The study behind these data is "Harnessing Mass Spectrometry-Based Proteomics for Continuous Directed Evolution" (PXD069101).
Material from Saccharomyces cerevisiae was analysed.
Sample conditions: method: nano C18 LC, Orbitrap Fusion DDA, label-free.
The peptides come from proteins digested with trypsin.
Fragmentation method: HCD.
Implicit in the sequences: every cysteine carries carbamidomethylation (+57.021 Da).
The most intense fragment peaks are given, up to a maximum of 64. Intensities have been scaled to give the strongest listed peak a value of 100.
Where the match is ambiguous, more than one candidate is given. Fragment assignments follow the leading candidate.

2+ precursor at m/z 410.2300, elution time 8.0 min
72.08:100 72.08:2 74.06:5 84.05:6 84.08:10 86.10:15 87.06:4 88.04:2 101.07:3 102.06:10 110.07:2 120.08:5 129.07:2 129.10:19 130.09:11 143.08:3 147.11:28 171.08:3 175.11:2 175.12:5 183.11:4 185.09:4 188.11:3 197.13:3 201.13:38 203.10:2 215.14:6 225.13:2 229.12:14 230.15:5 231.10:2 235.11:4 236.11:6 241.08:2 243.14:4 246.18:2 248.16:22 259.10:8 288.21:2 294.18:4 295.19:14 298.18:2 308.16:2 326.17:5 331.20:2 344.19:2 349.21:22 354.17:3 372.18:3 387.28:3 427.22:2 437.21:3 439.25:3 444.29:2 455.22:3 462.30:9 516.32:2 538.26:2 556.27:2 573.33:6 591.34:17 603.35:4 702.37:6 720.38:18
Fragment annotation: 72.08: imm V; 74.06: imm T; 84.05: imm E-H2O; 84.08: imm K-NH3; 86.10: imm L/I; 102.06: imm E; 129.10: y1-H2O; 130.09: y1-NH3; 147.11: y1; 175.11: TT-CO internal; 185.09: TT-H2O internal; 197.13: LT-H2O internal; 201.13: a2; 203.10: TT internal; 215.14: LT internal; 225.13: EL-H2O internal; 229.12: b2; 230.15: y2-H2O; 231.10: EE-CO internal; 241.08: EE-H2O internal; 243.14: EL internal; 248.16: y2; 259.10: EE internal; 326.17: ELT-H2O internal; 331.20: y3-H2O; 344.19: ELT internal; 349.21: y3; 354.17: EEL-H2O internal; 372.18: EEL internal; 444.29: y4-H2O; 462.30: y4; 573.33: y5-H2O; 591.34: y5; 702.37: y6-H2O; 720.38: y6
Shortlist: {"VEELTTK": "almost certain"}
Modified residues: none; Chemical formula: C35H62N8O14; Calculated mass: 818.4385 Da; Error: +8.4 ppm; Source protein: ATP-dependent RNA helicase eIF4A (TIF1, P10081); Species: Saccharomyces cerevisiae; Observed mass: 818.445 Da